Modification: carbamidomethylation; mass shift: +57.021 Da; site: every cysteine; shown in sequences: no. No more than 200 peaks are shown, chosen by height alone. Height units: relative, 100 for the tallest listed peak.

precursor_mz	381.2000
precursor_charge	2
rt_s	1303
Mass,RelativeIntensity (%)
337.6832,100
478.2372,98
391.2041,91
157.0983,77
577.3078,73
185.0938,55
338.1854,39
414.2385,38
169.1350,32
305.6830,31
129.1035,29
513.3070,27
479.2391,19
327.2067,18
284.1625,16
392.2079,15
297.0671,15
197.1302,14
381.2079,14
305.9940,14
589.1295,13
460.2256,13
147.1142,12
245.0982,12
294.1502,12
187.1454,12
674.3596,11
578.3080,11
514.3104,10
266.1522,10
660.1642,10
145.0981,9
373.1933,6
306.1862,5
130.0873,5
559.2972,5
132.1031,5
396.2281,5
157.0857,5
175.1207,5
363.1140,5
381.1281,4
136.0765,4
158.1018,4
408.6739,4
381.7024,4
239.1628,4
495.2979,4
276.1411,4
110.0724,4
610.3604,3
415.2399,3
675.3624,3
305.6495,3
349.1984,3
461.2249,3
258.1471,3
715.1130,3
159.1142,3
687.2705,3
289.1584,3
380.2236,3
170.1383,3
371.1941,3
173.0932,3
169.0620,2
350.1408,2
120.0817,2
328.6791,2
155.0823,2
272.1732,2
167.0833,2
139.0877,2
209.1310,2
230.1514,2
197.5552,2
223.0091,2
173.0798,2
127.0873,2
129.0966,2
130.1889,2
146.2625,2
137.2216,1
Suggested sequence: SPVSPM(+15.99)K
Probability: 99%
Modified residues: oxidation on M6; Calculated monoisotopic mass: 760.3789 Da; Precursor mass error: +8.6 ppm; Share of listed intensity explained: 83%; Source protein: Innate immunity activator protein (INAVA, Q3KP66); Protein positions: 107-113; Protein's organism: Homo sapiens
Assigned peaks:
mz,ion
129.10,y1-H2O
130.09,y1-NH3
147.11,y1
157.10,a2
158.10,a2 M+1
167.08,b2-H2O
169.14,internal PV-CO
170.14,internal PV-CO M+1
185.09,b2
197.13,internal PV
230.15,y2-CH4SO
245.10,internal PM(+15.99)
266.15,b3-H2O
276.14,y2-H2O
284.16,b3
289.16,y5++
294.15,y2
305.68,y6-CH4SO++
306.19,y6-CH4SO++ M+1
327.21,y3-CH4SO
328.68,y6-H2O++
337.68,y6++
338.19,y6++ M+1
349.20,precursor-CH4SO++
371.19,b4
373.19,y3-H2O
391.20,y3
392.21,y3 M+1
414.24,y4-CH4SO
415.24,y4-CH4SO M+1
460.23,y4-H2O
461.22,y4-H2O M+1
478.24,y4
479.24,y4 M+1
513.31,y5-CH4SO
514.31,y5-CH4SO M+1
559.30,y5-H2O
577.31,y5
578.31,y5 M+1
610.36,y6-CH4SO
674.36,y6
675.36,y6 M+1

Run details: The sample is from Homo sapiens. Fragmentation type: HCD.